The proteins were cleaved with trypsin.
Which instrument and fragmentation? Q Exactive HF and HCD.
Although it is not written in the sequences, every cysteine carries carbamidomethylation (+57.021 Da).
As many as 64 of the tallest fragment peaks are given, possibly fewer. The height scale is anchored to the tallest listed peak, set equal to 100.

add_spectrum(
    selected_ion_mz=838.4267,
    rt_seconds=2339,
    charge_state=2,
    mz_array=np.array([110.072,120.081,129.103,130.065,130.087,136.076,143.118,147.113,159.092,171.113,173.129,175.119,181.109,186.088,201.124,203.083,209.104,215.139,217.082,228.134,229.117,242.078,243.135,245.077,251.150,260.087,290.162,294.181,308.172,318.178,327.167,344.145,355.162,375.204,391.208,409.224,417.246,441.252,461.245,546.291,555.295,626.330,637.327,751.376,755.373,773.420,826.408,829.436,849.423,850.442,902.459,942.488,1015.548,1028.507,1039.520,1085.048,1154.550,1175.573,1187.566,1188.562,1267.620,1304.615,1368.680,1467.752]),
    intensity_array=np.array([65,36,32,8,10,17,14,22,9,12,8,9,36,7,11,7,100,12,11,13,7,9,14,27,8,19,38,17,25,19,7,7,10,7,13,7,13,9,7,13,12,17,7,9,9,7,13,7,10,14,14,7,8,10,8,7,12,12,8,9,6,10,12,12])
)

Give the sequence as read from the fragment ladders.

The neutral mass calculated from the precursor m/z 838.4267 and charge 2+ is 1674.839 Da.

y-ion series, C-terminus onward, starting at 19.018 (water plus a proton):
y1 147.113: +128.095 = K
y2 294.181: +147.068 = F
y3 441.252: +147.071 = F
y4 555.295: +114.043 = N
y5 626.330: +71.035 = A
y6 755.373: +129.043 = E
y7 826.408: +71.035 = A
y9 1039.520: +213.112 = a gap that could be G + R, or N + V
y10 1154.550: +115.030 = D
y11 1267.620: +113.070 = L/I
y12 1368.680: +101.060 = T
y13 1467.752: +99.072 = V
What remains between the final y ion and the whole peptide (MH+)? 208.09 = a gap that could be A + H

b series (read from the N-terminus; start 1.007, a proton):
b2 209.104: +208.097 = a gap that could be A + H
b3 308.172: +99.068 = V
b4 409.224: +101.052 = T
b6 637.327: +228.103 = a gap that could be D + L/I, or E + V, or M + P, or N + N
b7 751.376: +114.049 = N
b8 850.442: +99.066 = V

Result: {208.097}VTLDNVAEANFFK, incomplete where a mass is shown. Each L may be isoleucine.

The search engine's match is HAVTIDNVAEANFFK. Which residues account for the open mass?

208.097 Da is HA, whose residues add up to 208.096.
Its calculated mass is 1674.837 Da, and the precursor gives 1674.839.

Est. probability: 99%
Peak labels:
- 147.11: y1
- 294.18: y2
- 441.25: y3
- 555.30: y4
- 626.33: y5
- 755.37: y6
- 826.41: y7
- 1039.52: y9
- 1154.55: y10
- 1267.62: y11
- 1368.68: y12
- 1467.75: y13
- 209.10: b2
- 308.17: b3
- 409.22: b4
- 637.33: b6
- 751.38: b7
- 850.44: b8
- 461.25: b9^2+
- 129.10: y1-H2O
- 130.09: y1-NH3
- 290.16: b3-H2O
- 391.21: b4-H2O
- 181.11: a2
- 143.12: internal AV-CO
- 171.11: internal AV
- 173.13: internal VT-CO
- 186.09: internal AN
- 201.12: internal VT
- 215.14: internal TI
- 229.12: internal ID
- 110.07: H immonium
- 120.08: F immonium